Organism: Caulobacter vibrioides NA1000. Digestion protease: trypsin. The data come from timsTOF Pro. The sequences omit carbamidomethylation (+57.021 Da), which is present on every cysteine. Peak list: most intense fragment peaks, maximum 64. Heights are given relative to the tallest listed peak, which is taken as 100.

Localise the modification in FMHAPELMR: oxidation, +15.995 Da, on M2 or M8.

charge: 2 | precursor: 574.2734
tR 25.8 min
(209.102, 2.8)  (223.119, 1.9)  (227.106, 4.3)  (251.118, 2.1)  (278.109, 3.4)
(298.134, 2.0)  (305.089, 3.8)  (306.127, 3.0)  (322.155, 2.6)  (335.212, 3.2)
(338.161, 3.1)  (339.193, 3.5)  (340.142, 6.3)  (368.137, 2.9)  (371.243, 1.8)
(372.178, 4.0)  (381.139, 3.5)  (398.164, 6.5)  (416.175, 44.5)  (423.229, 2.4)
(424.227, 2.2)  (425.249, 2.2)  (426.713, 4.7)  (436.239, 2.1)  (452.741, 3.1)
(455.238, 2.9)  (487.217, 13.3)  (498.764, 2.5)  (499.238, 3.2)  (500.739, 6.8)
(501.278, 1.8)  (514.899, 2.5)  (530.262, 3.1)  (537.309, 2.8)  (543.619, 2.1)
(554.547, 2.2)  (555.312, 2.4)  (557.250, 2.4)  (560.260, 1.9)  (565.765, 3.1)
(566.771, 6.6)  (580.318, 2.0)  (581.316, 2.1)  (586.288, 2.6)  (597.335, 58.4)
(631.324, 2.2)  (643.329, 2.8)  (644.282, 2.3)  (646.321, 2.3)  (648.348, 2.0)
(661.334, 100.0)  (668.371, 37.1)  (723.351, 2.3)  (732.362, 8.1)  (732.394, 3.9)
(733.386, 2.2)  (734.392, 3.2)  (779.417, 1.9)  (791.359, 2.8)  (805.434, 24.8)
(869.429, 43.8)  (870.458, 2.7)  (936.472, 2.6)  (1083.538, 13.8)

The modification sits at M8, so the peptide is FMHAPELM[Oxidation]R. Localization to M8 is in line with b3 at 416.175, y5 at 661.334 and y7 at 869.429; localization to M2 is not.

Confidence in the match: near certain
Interpreted peaks: 661.334 -> y5, 597.335 -> y5-CH4SO, 416.175 -> b3, 869.429 -> y7, 668.371 -> y6-CH4SO, 805.434 -> y7-CH4SO, 487.217 -> b4, 500.739 -> y8^2, 398.164 -> b3-H2O, 340.142 -> int. MHA, 565.765 -> parent-NH3^2, 209.102 -> int. HA, 643.329 -> y5-H2O, 322.155 -> y2, 936.472 -> y8-CH4SO, 251.118 -> a2, 371.243 -> y3-CH4SO